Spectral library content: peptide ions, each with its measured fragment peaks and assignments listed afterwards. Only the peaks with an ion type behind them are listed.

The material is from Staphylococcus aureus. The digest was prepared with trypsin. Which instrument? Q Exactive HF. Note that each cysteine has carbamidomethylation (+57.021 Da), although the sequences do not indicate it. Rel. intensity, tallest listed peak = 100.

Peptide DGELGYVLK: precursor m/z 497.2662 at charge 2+
72.081 21 V immonium
84.045 34 E-H2O immonium
84.081 24 K-NH3 immonium
86.097 100 L/I immonium
88.040 23 a1+
102.055 81 E immonium
129.102 36 y1-H2O+
130.086 32 y1-NH3+
136.076 54 Y immonium
145.061 37 a2+
147.113 55 y1+
155.045 7 b2-H2O+
159.077 7 GE-CO internal
171.113 7 LG internal
173.056 59 b2+
187.072 16 GE internal
193.097 14 GY-CO internal
215.139 8 EL-CO internal
221.092 31 GY internal
225.124 4 EL-H2O internal
235.144 6 YV-CO internal
242.186 11 y2-H2O+
243.134 4 EL internal
260.197 58 y2+
263.139 5 YV internal
274.103 8 a3+
284.088 12 b3-H2O+
302.098 29 b3+
320.160 46 GYV internal
334.176 28 LGY internal
359.265 15 y3+
433.245 11 LGYV internal
522.328 7 y4+
579.350 36 y5+
692.435 18 y6+
Chance of being right: 99%